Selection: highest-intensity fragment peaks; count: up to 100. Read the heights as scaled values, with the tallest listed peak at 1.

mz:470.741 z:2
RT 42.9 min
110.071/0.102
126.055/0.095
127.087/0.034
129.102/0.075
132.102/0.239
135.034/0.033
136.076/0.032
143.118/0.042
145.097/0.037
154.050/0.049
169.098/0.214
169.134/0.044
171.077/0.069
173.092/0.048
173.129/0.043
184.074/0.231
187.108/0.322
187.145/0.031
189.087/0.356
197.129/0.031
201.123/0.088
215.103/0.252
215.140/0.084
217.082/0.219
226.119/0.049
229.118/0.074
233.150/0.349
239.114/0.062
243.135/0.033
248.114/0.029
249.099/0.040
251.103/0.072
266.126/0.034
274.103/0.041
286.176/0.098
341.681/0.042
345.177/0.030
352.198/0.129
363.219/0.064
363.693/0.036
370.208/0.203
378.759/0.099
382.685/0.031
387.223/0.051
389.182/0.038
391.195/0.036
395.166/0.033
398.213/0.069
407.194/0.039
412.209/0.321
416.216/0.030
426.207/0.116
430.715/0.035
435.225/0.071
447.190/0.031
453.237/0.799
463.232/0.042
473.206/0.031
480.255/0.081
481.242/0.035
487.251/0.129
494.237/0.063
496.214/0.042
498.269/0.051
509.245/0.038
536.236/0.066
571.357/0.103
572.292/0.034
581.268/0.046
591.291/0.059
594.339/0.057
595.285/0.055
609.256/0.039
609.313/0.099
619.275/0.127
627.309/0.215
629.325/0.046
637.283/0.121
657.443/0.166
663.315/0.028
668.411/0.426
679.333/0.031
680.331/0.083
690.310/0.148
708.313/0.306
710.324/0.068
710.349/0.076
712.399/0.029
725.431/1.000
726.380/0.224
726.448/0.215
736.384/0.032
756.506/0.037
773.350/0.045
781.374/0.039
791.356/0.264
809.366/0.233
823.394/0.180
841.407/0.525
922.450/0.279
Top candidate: VDVEQHTL
Estimated confidence: very high, 99%
Not ruled out: nothing close
Molecular formula: C40H65N11O15
Calculated monoisotopic mass: 939.4662 Da
Explained intensity: 27%
Neutral mass: 939.467 Da
Residues the ladder does not order: none
Identified fragments: y7 at 841.407, y2 at 233.150, a2 at 187.108, b2 at 215.103, y1 at 132.102, y6 at 726.380, y5 at 627.309, y3 at 370.208, y7-H2O at 823.394, y3-H2O at 352.198, imm. H at 110.071, a3 at 286.176, y2-H2O at 215.140, y4-H2O at 480.255, internal-VEQH at 494.237, y4 at 498.269, internal-EQHT at 496.214, y6++ at 363.693, y4-NH3 at 481.242, internal-EQH at 395.166
Looks chimeric with: SEGPSRPVL [z=2] - b2 at 217.082, b3 at 274.103, y5 at 571.357, y6 at 668.411, y7 at 725.431

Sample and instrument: The sample comes from Homo sapiens. Experimental condition: material: primary tumor tissue (colon); clinical group: colorectal adenocarcinoma; extract: HLA class I peptides (W6/32 immunoprecipitation). Take into account that no protease digestion was applied to these peptides. The experiment used Orbitrap Ascend as its mass spectrometer.